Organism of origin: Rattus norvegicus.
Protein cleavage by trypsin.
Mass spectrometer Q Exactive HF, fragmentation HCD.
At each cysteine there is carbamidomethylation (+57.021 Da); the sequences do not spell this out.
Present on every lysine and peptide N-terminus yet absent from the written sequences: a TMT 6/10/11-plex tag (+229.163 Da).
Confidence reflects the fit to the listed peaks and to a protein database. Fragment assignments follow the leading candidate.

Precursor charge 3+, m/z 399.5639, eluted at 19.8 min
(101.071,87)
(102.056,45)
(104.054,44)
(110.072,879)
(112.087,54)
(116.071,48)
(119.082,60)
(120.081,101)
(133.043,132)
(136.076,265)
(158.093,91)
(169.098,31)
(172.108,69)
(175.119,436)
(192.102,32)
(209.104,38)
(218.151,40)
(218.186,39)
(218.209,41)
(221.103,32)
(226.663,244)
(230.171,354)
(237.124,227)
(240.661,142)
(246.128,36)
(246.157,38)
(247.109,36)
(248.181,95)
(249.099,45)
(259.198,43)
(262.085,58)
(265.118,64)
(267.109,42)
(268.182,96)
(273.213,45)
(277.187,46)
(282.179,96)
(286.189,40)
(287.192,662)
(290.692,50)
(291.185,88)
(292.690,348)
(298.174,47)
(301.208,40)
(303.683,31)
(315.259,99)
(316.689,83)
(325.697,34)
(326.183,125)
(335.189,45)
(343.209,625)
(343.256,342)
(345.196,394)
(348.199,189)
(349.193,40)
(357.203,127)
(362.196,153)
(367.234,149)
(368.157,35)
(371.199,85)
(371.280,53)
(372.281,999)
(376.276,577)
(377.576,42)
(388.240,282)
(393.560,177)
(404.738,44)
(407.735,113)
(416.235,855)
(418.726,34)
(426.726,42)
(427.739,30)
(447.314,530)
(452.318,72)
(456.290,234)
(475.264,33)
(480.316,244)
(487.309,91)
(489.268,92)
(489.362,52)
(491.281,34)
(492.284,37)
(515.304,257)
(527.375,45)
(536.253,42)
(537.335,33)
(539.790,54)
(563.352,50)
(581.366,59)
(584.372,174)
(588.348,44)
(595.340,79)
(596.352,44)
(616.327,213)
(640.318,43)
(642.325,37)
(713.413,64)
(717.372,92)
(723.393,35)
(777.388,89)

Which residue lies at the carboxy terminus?
Residue: arginine (R).

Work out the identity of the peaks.
110.072 -> H immonium, 112.087 -> R-NH3 immonium, 133.043 -> C(cam) immonium, 158.093 -> y(1)-NH3, 172.108 -> y(3)++, 175.119 -> y(1), 230.171 -> intact tag, 240.661 -> b(2)++, 246.157 -> y(2), 282.179 -> b(3)-H2O++, 291.185 -> b(3)++, 315.259 -> a(1), 326.183 -> y(3)-NH3, 343.209 -> y(3), 343.256 -> b(1), 362.196 -> b(4)-H2O++, 371.199 -> b(4)++, 393.560 -> p-H2O+++, 427.739 -> b(5)++, 452.318 -> a(2), 456.290 -> y(4), 480.316 -> b(2), 563.352 -> b(3)-H2O, 581.366 -> b(3), 616.327 -> y(5), 717.372 -> y(6), 723.393 -> b(4)-H2O

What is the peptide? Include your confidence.
LHTCLPAR 99%

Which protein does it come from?
Membrane-bound transcription factor site-2 protease (Mbtps2, Q4V8H3), residues 339 to 346.

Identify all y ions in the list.
y1, y2, y3, y4, y5 and y6.

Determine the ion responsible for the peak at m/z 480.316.
m/z 480.316 is assigned as b(2), that is, the first 2 residues (LH), charge 1+.